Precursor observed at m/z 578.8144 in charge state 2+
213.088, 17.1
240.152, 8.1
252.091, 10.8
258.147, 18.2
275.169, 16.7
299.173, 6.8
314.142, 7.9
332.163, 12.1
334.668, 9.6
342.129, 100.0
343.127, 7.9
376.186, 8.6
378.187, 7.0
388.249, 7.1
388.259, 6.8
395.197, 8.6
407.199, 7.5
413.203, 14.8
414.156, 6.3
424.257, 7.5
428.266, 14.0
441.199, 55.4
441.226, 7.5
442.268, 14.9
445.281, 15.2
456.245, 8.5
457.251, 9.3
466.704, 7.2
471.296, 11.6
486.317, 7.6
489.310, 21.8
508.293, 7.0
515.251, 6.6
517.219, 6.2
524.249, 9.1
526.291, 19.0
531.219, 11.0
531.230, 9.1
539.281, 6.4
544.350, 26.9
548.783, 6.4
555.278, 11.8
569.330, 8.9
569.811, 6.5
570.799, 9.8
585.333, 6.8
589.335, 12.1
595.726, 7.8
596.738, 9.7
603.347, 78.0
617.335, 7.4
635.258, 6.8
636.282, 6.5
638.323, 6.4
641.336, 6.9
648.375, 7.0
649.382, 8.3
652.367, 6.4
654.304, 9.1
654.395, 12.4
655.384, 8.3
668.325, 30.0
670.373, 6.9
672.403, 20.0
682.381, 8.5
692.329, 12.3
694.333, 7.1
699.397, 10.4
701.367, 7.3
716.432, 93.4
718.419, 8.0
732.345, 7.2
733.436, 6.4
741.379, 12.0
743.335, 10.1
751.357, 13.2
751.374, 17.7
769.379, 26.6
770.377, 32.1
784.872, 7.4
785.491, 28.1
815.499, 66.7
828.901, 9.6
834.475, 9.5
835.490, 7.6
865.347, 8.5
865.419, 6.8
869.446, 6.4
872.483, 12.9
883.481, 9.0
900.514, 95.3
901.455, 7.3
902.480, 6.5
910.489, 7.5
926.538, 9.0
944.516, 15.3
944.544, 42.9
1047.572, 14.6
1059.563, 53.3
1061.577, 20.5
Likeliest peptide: PDEVLNTLQK
Probability correct: 99%
Mods: none; Theoretical neutral mass: 1155.6136 Da; Backbone bonds with an ion: 8 of 9; Precursor neutral mass: 1155.614 Da; Termini: one end was not made by the enzyme; Order taken from the database: Q9-K10
Assigned peaks:
  213.088 b2
  258.147 y2-NH3
  275.169 y2
  342.129 b3
  388.259 y3
  413.203 a4
  441.199 b4
  442.268 LNTL internal
  456.245 EVLN internal
  471.296 y4-H2O
  489.310 y4
  569.811 parent-H2O++
  585.333 y5-H2O
  603.347 y5
  668.325 b6
  699.397 y6-NH3
  716.432 y6
  741.379 a7
  751.357 b7-H2O
  769.379 b7
  815.499 y7
  926.538 y8-H2O
  944.544 y8
  1059.563 y9

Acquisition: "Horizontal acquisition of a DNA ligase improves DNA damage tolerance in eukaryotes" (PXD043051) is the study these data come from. Species: Adineta vaga. Sample conditions: material: whole animal soluble protein extract. Proteins were subjected to digestion with trypsin. The instrument used was timsTOF Pro.